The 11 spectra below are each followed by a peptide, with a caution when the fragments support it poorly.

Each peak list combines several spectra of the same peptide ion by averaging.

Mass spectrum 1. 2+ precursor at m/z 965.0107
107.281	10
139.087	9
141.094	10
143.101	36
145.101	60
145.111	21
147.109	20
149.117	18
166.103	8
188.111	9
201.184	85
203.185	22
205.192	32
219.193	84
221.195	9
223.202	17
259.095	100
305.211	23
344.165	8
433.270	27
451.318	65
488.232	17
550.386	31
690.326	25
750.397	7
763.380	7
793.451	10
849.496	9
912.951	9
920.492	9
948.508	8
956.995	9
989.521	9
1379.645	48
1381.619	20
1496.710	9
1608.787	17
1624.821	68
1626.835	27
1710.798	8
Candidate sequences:
#1 [+304.2054]-RC[+57.0215]EVAC[+57.0215]PSDVK[+304.2054] (0.99)
Share of listed intensity explained: 21%; Bond coverage: 5 of 10; Protein's organism: Escherichia coli
Peaks accounted for:
305.21 intact tag
451.32 y1
550.39 y2
690.33 b9++
750.40 b3
849.50 y5
920.49 b5
1379.65 b9

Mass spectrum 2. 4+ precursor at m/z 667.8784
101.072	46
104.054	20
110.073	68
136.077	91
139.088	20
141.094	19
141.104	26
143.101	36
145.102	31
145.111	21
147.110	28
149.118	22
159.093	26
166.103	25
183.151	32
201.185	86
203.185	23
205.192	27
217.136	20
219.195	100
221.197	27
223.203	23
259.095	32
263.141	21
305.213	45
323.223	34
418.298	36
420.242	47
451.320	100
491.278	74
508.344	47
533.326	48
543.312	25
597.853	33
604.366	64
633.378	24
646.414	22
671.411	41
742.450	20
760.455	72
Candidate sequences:
#1 [+304.2054]-LDLNPIGTGPFQLQQYQK[+304.2054] (0.90)
Share of listed intensity explained: 35%; Bond coverage: 6 of 17; Protein's organism: Escherichia coli
Peaks accounted for:
101.07 immonium Q
136.08 immonium Y
305.21 intact tag
418.30 b1
451.32 y1
491.28 y5-NH3++
533.33 b2
646.41 b3
742.45 y3
760.46 b4

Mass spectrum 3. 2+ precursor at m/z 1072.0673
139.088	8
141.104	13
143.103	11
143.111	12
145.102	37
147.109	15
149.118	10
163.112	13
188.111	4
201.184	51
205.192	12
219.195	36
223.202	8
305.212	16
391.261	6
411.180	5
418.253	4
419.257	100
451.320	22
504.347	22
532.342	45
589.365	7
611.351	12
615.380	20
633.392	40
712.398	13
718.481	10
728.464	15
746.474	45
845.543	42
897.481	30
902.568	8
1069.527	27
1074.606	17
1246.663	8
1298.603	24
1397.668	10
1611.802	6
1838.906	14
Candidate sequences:
#1 [+304.2054]-NITLVGGN[+0.9840]GDGQTC[+57.0215]K[+304.2054] (0.99)
Share of listed intensity explained: 67%; Bond coverage: 11 of 14; Protein's organism: Escherichia coli
Peaks accounted for:
305.21 intact tag
391.26 a1
419.26 b1
451.32 y1
504.35 a2
532.34 b2
611.35 y2
615.38 b3-H2O
633.39 b3
712.40 y3
718.48 a4
728.46 b4-H2O
746.47 b4
845.54 b5
897.48 y5
902.57 b6
1069.53 y7
1074.61 b8
1246.66 b10
1298.60 y10
1397.67 y11
1611.80 y13

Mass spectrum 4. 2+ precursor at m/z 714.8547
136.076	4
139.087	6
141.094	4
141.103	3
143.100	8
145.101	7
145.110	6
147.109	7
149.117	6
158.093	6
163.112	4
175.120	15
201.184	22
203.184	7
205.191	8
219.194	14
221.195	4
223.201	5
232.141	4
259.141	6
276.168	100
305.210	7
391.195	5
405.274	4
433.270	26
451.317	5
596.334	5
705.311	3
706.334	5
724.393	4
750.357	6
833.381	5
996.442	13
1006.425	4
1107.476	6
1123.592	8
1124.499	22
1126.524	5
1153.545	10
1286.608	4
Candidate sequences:
#1 [+304.2054]-QYQNAEDTR (0.99)
Share of listed intensity explained: 55%; Bond coverage: 6 of 8; Protein's organism: Escherichia coli
Peaks accounted for:
136.08 immonium Y
158.09 y1-NH3
175.12 y1
259.14 y2-NH3
276.17 y2
305.21 intact tag
391.20 y3
405.27 a1
433.27 b1
596.33 b2
705.31 y6
706.33 precursor-NH3++
724.39 b3
833.38 y7
996.44 y8
1153.55 b7

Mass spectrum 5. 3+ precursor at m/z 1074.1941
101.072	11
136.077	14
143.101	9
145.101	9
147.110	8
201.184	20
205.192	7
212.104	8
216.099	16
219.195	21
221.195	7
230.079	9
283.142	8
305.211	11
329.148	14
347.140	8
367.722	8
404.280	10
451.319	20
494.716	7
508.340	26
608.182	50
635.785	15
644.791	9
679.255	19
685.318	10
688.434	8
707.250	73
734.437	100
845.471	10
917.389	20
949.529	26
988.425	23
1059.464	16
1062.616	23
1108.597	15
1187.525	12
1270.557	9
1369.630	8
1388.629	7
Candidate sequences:
#1 [+304.2054]-VGN[+0.9840]LFSADLFYSPDGEMFDVMEK[+304.2054] (0.60)
Peaks accounted for:
136.08 immonium Y
305.21 intact tag
404.28 b1
451.32 y1
917.39 y13-H2O++

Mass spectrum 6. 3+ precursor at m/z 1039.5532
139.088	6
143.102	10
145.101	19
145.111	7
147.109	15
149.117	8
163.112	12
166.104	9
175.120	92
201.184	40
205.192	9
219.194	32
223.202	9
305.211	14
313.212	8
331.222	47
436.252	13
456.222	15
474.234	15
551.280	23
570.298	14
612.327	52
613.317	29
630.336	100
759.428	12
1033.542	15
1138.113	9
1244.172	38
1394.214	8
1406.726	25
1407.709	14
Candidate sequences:
#1 [+304.2054]-MDEFK[+304.2054]PEDELK[+304.2054]PDPSDRR (0.90)
Share of listed intensity explained: 60%; Bond coverage: 5 of 17; Protein's organism: Escherichia coli
Peaks accounted for:
175.12 y1
305.21 intact tag
313.21 y2-H2O
331.22 y2
436.25 b1
456.22 internal PSDR
551.28 b2
612.33 y5-H2O
613.32 y5-NH3
630.34 y5
1244.17 b13++

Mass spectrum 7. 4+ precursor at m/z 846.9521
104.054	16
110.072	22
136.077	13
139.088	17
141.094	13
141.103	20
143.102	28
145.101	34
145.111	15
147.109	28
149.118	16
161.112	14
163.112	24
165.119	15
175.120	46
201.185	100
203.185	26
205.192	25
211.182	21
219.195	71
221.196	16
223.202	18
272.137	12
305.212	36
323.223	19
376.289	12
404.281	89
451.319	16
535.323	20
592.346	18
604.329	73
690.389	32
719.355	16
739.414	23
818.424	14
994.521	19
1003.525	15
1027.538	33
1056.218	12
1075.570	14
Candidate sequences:
#1 [+304.2054]-VMGFIGGTSDRPAPISDK[+304.2054]EVDAIMNR (0.90)
Share of listed intensity explained: 41%; Bond coverage: 9 of 25; Protein's organism: Escherichia coli
Peaks accounted for:
104.05 immonium M
175.12 y1
272.14 y2-NH3
305.21 intact tag
376.29 a1
404.28 b1
535.32 b2
592.35 b3
604.33 y5
690.39 y9++
719.36 y6
739.41 b4
818.42 y7
994.52 y25+++
1003.53 b17++

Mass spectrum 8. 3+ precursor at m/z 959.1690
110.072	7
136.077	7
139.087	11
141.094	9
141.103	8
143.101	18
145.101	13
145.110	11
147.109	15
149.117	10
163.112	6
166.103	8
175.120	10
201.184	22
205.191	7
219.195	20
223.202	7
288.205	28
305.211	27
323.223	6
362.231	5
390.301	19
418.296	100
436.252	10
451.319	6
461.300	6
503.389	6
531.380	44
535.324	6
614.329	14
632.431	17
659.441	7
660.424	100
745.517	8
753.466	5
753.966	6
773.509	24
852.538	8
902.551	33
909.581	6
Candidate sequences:
#1 [+304.2054]-MVLVLGQEYEGLPDAARDPNDLR (0.60)
Peaks accounted for:
136.08 immonium Y
175.12 y1
288.21 y2
305.21 intact tag
436.25 b1
535.32 b2
614.33 y5

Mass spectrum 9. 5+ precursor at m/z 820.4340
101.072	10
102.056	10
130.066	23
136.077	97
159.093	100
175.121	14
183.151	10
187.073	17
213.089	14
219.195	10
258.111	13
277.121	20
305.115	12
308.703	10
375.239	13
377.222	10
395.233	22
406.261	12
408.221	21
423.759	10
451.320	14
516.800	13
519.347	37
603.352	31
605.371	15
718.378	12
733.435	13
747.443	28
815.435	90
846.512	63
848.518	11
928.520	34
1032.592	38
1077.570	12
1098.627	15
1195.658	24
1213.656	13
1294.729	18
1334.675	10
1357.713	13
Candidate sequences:
#1 [+304.2054]-TLPMVWYVPPLSPIQSAADAGELGSN[+0.9840]GILPDVESLR (0.90)
Share of listed intensity explained: 81%; Bond coverage: 16 of 35; Protein's organism: Escherichia coli
Peaks accounted for:
101.07 immonium Q
102.06 immonium E
136.08 immonium Y
159.09 immonium W
175.12 y1
187.07 internal AD
213.09 internal PD
258.11 internal AAD
375.24 y3
395.23 internal PPLS
406.26 b1
408.22 y7++
519.35 b2
603.35 y5
605.37 internal PPLSPI
718.38 y6
747.44 b4
815.44 y7
846.51 b5
928.52 y8
1032.59 b6
1098.63 y10
1195.66 b7
1213.66 y11
1294.73 b8
1357.71 y13

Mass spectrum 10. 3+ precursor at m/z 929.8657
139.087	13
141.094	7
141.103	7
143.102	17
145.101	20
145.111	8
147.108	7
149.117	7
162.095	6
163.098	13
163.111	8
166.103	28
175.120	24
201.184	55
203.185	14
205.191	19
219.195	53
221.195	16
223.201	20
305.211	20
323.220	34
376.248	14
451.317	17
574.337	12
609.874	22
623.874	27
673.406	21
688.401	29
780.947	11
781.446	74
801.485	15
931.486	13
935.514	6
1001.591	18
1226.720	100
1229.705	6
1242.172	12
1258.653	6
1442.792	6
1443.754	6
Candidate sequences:
#1 [+304.2054]-K[+304.2054]HESGVVTDPQTVLPTTTLR (0.90)
Share of listed intensity explained: 46%; Bond coverage: 8 of 19; Protein's organism: Escherichia coli
Peaks accounted for:
175.12 y1
305.21 intact tag
574.34 b5++
623.87 b6++
673.41 b7++
688.40 y6
781.45 b9++
801.49 y7
935.51 b12-H2O++
1001.59 y9
1226.72 y11
1229.71 b6-NH3
1242.17 b18-NH3++
1442.79 y13

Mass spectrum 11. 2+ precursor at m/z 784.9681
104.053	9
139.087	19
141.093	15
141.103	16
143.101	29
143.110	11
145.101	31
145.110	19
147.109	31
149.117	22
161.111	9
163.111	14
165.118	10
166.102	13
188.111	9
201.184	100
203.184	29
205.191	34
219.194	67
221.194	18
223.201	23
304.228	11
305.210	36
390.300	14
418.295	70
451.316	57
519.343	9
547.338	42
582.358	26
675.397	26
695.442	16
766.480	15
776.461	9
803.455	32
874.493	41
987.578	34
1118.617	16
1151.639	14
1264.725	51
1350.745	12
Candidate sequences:
#1 [+304.2054]-LEQQALMK[+304.2054] (0.99)
Share of listed intensity explained: 44%; Bond coverage: 7 of 7; Protein's organism: Escherichia coli
Peaks accounted for:
104.05 immonium M
305.21 intact tag
390.30 a1
418.30 b1
451.32 y1
519.34 a2
547.34 b2
582.36 y2
675.40 b3
695.44 y3
766.48 y4
776.46 precursor-NH3++
803.46 b4
874.49 b5
987.58 b6
1118.62 b7
1151.64 y7

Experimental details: Sample species: Escherichia coli. Fragmentation mode: HCD.